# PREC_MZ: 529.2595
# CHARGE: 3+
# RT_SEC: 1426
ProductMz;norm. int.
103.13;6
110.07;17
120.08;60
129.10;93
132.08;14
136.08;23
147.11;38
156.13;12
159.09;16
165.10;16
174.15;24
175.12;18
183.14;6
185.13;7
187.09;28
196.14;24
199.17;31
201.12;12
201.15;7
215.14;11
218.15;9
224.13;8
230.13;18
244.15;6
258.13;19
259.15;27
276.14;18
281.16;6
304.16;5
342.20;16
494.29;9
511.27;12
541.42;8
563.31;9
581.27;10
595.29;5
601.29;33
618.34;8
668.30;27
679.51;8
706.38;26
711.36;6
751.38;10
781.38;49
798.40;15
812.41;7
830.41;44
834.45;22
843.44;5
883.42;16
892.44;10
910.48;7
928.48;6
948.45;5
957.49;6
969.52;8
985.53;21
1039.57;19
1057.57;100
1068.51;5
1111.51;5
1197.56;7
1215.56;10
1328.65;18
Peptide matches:
#1 AWLEENHPDLYAK, 0.99
Elemental formula: C73H104N18O22; Calculated monoisotopic mass: 1584.7573 Da; Error: -0.4 ppm; Explained intensity: 26%; Bonds covered: 7 of 12; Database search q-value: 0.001
Fragment assignments:
110.07  H immonium
129.10  y1-H2O
136.08  Y immonium
159.09  W immonium
201.12  y2-NH3
218.15  y2
230.13  a2
258.13  b2
494.29  y4
706.38  y6
843.44  y7
957.49  y8
1068.51  y9-H2O
1197.56  y10-H2O
1215.56  y10
1328.65  y11

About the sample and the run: Peptides were produced with trypsin as the protease.